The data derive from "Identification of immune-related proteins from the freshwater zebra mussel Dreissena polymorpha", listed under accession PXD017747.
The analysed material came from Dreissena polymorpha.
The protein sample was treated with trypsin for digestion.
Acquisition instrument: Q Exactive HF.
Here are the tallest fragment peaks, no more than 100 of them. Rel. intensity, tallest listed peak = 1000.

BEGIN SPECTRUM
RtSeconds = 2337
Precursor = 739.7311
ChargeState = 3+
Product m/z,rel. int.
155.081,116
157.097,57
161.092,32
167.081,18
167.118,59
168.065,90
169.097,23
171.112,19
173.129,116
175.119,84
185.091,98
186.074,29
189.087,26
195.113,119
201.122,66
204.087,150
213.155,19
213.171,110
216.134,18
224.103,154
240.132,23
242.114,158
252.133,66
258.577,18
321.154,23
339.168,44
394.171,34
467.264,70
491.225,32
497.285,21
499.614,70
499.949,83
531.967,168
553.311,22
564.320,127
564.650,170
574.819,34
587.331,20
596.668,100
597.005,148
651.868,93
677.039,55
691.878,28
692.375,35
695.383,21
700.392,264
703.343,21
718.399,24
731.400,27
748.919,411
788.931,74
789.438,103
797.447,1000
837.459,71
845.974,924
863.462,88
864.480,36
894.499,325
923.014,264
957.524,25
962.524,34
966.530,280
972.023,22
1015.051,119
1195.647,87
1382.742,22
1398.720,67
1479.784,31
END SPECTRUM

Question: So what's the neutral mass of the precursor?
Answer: Applying (m/z − 1.00728) × 3 yields 2216.171 Da.

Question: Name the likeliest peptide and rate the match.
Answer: STPSGPPPPPPSRVPAPTPAGPR
ID confidence: very strong, 99%
Next best: -

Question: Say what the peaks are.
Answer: [(175.12, "y1"), (497.29, "y5"), (695.38, "y7"), (651.87, "y13²⁺"), (700.39, "y14²⁺"), (748.92, "y15²⁺"), (797.45, "y16²⁺"), (845.97, "y17²⁺"), (894.50, "y18²⁺"), (923.01, "y19²⁺"), (966.53, "y20²⁺"), (1015.05, "y21²⁺"), (677.04, "y21³⁺"), (189.09, "b2"), (1382.74, "y14-NH3"), (691.88, "y14-NH3²⁺"), (788.93, "y16-NH3²⁺"), (837.46, "y17-NH3²⁺"), (957.52, "y20-H2O²⁺"), (703.34, "b8-H2O"), (161.09, "a2"), (155.08, "internal GP"), (157.10, "internal PS-CO"), (167.08, "internal PS-H2O"), (167.12, "internal PP-CO"), (169.10, "internal PA"), (185.09, "internal PS"), (195.11, "internal PP"), (224.10, "internal PSG-H2O"), (242.11, "internal PSG"), (252.13, "internal GPP"), (339.17, "internal PSGP"), (692.38, "y14-NH3²⁺ isotope"), (789.44, "y16-NH3²⁺ isotope")]